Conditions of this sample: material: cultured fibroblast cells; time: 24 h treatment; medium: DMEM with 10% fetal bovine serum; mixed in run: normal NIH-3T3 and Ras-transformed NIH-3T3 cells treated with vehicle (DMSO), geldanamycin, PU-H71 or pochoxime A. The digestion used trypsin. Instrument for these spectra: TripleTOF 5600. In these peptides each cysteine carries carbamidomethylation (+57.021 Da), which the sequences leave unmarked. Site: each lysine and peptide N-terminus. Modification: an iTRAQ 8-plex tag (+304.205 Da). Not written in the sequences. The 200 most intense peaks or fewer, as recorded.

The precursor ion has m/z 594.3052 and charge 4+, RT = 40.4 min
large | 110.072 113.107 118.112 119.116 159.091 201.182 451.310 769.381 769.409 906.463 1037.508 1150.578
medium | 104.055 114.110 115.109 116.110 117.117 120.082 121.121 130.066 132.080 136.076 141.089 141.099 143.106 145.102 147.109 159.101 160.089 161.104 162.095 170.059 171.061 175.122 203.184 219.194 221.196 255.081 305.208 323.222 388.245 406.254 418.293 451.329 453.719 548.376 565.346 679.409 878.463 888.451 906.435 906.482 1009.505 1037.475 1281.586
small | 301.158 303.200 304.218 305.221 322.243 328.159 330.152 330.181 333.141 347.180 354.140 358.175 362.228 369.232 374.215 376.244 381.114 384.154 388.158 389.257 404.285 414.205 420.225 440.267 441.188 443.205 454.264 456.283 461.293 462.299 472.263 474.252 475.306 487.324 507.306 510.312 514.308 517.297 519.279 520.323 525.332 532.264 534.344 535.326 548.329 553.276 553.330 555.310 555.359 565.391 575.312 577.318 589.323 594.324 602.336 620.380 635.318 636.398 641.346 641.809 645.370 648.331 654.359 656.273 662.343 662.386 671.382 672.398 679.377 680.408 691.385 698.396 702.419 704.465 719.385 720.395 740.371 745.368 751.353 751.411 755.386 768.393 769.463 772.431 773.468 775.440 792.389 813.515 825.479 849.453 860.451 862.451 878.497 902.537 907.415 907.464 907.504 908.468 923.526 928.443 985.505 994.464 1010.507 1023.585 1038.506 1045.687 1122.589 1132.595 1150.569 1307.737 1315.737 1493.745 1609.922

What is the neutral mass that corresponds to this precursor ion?
Neutral mass: 2373.192 Da; formula: (m/z − 1.00728) × 4.

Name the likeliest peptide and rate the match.
TFTDHMLMVEWNNK, very high, 99%

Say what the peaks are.
104.055 Imm-M | 110.072 Imm-H | 113.107 reporter ion | 114.110 reporter ion | 115.109 reporter ion | 116.110 reporter ion | 117.117 reporter ion | 118.112 reporter ion | 119.116 reporter ion | 121.121 reporter ion | 159.091 Imm-W | 354.140 int TDH | 406.254 b1 | 451.310 y1 | 525.332 a2 | 535.326 b2-18 | 548.329 y2-17 | 553.330 b2 | 662.386 y3-17 | 679.409 y3 | 680.408 y3 M+1 | 755.386 b10^2+ | 769.409 b4 | 878.463 a5 | 888.451 b5-18 | 906.463 b5 | 907.464 b5 M+1 | 908.468 b5 M+2 | 1009.505 a6 | 1010.507 a6 M+1 | 1037.508 b6 | 1038.506 b6 M+1 | 1122.589 a7 | 1132.595 b7-18 | 1150.578 b7

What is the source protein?
Branched-chain-amino-acid aminotransferase, mitochondrial (Bcat2, O35855), residues 60 to 73 (other genes whose proteins hold it: 1).

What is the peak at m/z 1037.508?
The identity of the m/z 1037.508 peak is b6: the first 6 residues (TFTDHM), charge 1+.

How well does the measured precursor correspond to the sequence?
Expected m/z 594.3090; deviation -6.5 ppm.